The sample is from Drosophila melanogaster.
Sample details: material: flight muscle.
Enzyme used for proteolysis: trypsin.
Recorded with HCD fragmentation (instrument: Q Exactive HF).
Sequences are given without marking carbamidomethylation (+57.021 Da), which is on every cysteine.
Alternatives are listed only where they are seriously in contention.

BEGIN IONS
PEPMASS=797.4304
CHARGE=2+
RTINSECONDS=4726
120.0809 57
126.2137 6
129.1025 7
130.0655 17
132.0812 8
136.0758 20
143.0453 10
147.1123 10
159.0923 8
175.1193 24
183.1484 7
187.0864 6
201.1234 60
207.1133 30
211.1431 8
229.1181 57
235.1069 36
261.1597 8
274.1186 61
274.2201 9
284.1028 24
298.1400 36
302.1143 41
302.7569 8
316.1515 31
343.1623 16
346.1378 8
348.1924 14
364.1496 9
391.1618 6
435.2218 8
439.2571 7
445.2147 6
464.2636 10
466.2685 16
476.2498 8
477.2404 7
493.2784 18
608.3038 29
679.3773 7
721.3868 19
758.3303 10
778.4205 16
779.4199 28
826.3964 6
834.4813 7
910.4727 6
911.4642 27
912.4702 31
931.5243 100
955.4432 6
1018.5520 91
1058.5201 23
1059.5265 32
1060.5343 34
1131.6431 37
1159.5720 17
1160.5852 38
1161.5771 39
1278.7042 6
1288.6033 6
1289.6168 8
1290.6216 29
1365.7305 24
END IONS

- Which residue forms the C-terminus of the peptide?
  Lysine [K].

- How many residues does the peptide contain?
  14 residues.

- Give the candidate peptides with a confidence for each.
  VESFLSPLIDQFAK, confident, 99%

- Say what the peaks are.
  147.1123 → y1
493.2784 → y4
608.3038 → y5
721.3868 → y6
834.4813 → y7
931.5243 → y8
466.2685 → y8++
1018.5520 → y9
1131.6431 → y10
1278.7042 → y11
1365.7305 → y12
229.1181 → b2
316.1515 → b3
129.1025 → y1-H2O
348.1924 → y3-NH3
476.2498 → y4-NH3
298.1400 → b3-H2O
445.2147 → b4-H2O
201.1234 → a2
183.1484 → int. PL-CO
207.1133 → int. SF-CO
211.1431 → int. PL
235.1069 → int. SF
261.1597 → int. FL
346.1378 → int. ESF-H2O
364.1496 → int. ESF
391.1618 → int. DQF
435.2218 → int. SFLS
439.2571 → int. PLID
120.0809 → immonium F

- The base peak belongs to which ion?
  m/z 931.5243 is y8: the last 8 residues (PLIDQFAK), charge 1+.

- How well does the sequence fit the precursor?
  Compared with the calculated m/z (797.4298), the error amounts to +0.8 ppm.

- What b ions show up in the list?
  b2 and b3.

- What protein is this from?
  Bent, isoform F (bt, D1YSG0), residues 1637 to 1650 (other genes whose proteins hold it: 1).